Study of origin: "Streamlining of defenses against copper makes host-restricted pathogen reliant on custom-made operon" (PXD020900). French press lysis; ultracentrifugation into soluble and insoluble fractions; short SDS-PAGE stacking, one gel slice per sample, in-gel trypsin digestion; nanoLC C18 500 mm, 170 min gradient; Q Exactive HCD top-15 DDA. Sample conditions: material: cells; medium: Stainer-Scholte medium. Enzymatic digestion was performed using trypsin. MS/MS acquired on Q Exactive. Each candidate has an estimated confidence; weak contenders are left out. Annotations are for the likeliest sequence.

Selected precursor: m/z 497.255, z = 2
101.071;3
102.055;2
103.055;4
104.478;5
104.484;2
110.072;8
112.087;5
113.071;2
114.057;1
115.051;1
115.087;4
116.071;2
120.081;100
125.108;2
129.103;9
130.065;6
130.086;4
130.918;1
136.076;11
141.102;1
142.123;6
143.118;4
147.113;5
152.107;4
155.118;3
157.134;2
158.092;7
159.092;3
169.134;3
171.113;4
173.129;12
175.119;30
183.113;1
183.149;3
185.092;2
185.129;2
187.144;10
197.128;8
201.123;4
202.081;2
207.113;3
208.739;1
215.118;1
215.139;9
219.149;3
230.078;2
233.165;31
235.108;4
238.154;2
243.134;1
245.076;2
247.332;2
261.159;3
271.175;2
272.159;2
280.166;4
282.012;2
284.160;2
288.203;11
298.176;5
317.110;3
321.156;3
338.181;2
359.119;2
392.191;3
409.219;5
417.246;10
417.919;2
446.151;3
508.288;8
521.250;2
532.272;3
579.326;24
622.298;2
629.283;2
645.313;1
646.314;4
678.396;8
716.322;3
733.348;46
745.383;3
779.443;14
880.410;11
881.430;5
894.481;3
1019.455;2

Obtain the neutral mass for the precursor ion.
Take the m/z, subtract 1.00728, multiply what remains by 2, and you get 992.495 Da.

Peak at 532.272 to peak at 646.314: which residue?
The peaks are 114.042 apart, matching asparagine (N) with residue mass 114.043.

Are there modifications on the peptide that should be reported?
No modification to report.

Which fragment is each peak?
120.081 is imm. F; 733.348 is y6; 233.165 is a2; 175.119 is y1; 880.410 is y7; 288.203 is y2; 417.246 is y3; 158.092 is y1-NH3; 112.087 is imm. R-NH3; 646.314 is y5; 235.108 is int FS; 446.151 is int SNDE; 261.159 is b2; 207.113 is int FS-CO; 716.322 is y6-NH3; 532.272 is y4; 317.110 is int SND; 245.076 is int DE; 359.119 is int NDE; 102.055 is imm. E; 230.078 is int ND; 202.081 is int SN; 629.283 is y5-NH3; 271.175 is y2-NH3; 243.134 is int EL

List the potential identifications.
1) LFSNDELR (confidence 0.99)
Looks chimeric with: LTTVAVAYR (2+, m/z 497.29): 215.139 is b2; 338.181 is y2; 409.219 is y3; 508.288 is y4; 579.326 is y5; 678.396 is y6; 779.443 is y7